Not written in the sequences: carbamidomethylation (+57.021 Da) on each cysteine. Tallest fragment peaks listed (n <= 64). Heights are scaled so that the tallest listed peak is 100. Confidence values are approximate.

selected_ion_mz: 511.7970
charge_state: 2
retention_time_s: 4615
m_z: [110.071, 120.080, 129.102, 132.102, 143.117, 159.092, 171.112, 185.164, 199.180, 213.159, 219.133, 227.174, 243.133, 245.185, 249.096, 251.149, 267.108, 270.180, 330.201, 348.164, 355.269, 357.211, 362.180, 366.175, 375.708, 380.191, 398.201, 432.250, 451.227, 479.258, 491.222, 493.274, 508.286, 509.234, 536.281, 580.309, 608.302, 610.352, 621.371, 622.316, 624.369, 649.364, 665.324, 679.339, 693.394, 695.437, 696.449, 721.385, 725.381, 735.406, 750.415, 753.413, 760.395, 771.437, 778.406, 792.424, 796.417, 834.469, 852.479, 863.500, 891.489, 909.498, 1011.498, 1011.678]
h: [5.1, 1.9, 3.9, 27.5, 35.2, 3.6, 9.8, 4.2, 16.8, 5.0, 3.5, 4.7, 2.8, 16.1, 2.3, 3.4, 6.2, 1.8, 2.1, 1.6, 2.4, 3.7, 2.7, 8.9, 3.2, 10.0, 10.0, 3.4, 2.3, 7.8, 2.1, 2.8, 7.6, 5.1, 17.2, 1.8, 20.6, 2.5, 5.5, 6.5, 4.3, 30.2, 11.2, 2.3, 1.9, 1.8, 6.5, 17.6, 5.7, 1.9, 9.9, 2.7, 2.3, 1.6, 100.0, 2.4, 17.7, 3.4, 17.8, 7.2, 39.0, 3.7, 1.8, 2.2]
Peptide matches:
1) GLVEHLELL - 99%
Modifications: none; Calculated monoisotopic mass: 1021.5808 Da; Mass error: -1.3 ppm; Explained intensity: 71%; Bond coverage: 7 of 8; Neutral mass: 1021.579 Da
Peak labels: 110.071: Imm-H; 132.102: y1; 143.117: a2; 171.112: b2; 185.164: internal LV-CO; 213.159: internal LV; 227.174: y2-H2O; 243.133: internal LE; 245.185: y2; 249.096: internal EH-H2O; 251.149: internal HL; 267.108: internal EH; 270.180: b3; 348.164: internal VEH-H2O; 362.180: internal EHL-H2O; 366.175: internal VEH; 380.191: internal EHL; 479.258: internal LVEH; 493.274: internal HLEL; 508.286: a5; 509.234: internal EHLE; 536.281: b5; 621.371: a6; 624.369: y5; 649.364: b6; 735.406: y6-H2O; 750.415: a7; 753.413: y6; 760.395: b7-H2O; 778.406: b7; 834.469: y7-H2O; 852.479: y7; 863.500: a8; 891.489: b8

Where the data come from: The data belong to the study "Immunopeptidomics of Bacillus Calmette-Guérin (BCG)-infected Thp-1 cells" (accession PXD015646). The study looks for mycobacterial peptides presented by HLA molecules on THP-1 macrophages infected with BCG, to find new tuberculosis vaccine antigens. HLA class I (W6/32) peptides were eluted from infected cells under several conditions (live or heat-killed BCG, with or without IFN-gamma plus anti-IL10, harvested at 1 or 7 days). Each sample was split into two HPLC fraction pools. Protease: none. The peptides were measured on Orbitrap Fusion Lumos.